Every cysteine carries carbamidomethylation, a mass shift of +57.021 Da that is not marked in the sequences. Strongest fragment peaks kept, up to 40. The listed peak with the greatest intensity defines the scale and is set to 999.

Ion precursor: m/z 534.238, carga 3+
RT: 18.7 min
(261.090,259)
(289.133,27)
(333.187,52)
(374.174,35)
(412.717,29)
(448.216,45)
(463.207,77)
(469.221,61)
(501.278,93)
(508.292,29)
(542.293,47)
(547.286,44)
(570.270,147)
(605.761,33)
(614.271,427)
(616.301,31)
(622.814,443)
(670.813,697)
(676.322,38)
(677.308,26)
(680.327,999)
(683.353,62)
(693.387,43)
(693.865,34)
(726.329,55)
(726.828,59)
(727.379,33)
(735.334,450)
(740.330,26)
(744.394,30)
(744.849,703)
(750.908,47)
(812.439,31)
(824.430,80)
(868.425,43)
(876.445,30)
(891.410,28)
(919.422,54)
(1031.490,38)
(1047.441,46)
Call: MELYGLCRDCQR
Estimated confidence: 90%
Bonds covered: 4 of 11
Measured neutral mass: 1599.692 Da
Interpreted peaks: 261.090 = b2+, 374.174 = b3+, 463.207 = y3+, 605.761 = y9-NH3++, 614.271 = y9++, 670.813 = y10++, 726.329 = y11-H2O++, 726.828 = y11-H2O++ isotope, 735.334 = y11++, 1047.441 = y8-NH3+
Another precursor seems to contribute: QSPEHFSLEVDGTR, 3+, precursor 534.59. Ions: 333.187 = y3+, 448.216 = y4+, 547.286 = y5+, 676.322 = y6+, 876.445 = y8+

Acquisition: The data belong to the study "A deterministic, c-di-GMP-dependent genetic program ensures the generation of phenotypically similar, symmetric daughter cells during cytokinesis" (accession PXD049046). Material from Myxococcus xanthus was analysed. Recorded for this sample: material: cells; treatment: biotin 100 µM and cephalexin 35 µg/ml; time: 4 h; medium: 1% CTT liquid medium; extract: streptavidin enrichment of biotinylated proteins, on-bead tryptic digest. For digestion, trypsin was used. Setup: Orbitrap Exploris 480, HCD.